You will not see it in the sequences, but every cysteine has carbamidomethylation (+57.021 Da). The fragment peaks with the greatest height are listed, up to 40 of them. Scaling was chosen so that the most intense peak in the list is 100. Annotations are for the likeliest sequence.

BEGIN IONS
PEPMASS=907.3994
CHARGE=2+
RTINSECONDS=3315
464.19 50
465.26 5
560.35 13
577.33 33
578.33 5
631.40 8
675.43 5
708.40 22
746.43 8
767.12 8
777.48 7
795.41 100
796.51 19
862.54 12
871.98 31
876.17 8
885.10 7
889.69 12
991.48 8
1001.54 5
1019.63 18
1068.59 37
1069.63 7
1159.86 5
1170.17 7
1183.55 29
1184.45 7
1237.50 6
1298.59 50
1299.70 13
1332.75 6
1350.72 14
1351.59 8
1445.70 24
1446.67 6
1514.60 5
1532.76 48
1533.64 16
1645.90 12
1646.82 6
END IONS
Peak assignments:
y6	795.41
y3	464.19
y10	1298.59
y12	1532.76
y8	1068.59
y4	577.33
y14^2+	871.98
y9	1183.55
y11	1445.70
y5	708.40
y6 isotope	796.51
b9	1019.63
y12 isotope	1533.64
b12	1350.72
y10 isotope	1299.70
y4-NH3	560.35
y13	1645.90
b6	631.40
y12^2+	767.12
b7	746.43
b12 isotope	1351.59
a9	991.48
y8 isotope	1069.63
y6-H2O	777.48
y9 isotope	1184.45
y13 isotope	1646.82
y11 isotope	1446.67
b12-H2O	1332.75
b11	1237.50
y3 isotope	465.26
b9-H2O	1001.54
y4 isotope	578.33
y12-H2O	1514.60
Assignment: APISFDDCISMICER
Chance of being right: 99%
Runners-up: none found
Modified residues: only the fixed ones; Cleavages seen: 11 of 14; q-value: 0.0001; From protein: GTP-binding protein, putative (Tb09.211.0810, Q38E75)

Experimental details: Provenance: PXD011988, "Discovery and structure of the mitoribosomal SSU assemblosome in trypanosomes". This one is from Trypanosoma brucei brucei TREU927. Conditions of this sample: strain: TREU927; material: affinity-purified mitoribosomal small subunit assembly intermediate. Enzymatic digestion was performed using trypsin. The measurements were made on LTQ Orbitrap Elite. Fragment m/z values are accurate only to about 0.5.